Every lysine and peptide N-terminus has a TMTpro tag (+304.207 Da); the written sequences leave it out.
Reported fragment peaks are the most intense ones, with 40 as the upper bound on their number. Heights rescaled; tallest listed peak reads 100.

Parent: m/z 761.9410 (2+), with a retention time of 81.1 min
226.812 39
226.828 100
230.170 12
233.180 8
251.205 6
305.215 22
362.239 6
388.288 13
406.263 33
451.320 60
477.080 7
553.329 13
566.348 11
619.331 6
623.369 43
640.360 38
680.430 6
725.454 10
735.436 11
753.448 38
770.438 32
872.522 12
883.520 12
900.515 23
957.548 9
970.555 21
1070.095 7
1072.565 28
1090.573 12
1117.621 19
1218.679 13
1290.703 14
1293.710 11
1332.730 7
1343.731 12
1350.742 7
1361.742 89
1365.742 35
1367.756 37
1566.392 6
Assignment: TFSLFGDK, almost certain
Calculated monoisotopic mass: 1521.8688 Da | Explained intensity: 48% | Bond coverage: 7 of 7 | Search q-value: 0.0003
Fragment annotation: {"cleaved tag": 305.215, "b1": 406.263, "y1": 451.320, "b2": 553.329, "y2": 566.348, "y3": 623.369, "b3": 640.360, "a4": 725.454, "b4-H2O": 735.436, "b4": 753.448, "y4": 770.438, "a5": 872.522, "y5": 883.520, "b5": 900.515, "y6": 970.555, "b7": 1072.565, "y7": 1117.621}

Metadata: Enzyme used for proteolysis: trypsin. Run on Orbitrap Fusion Lumos.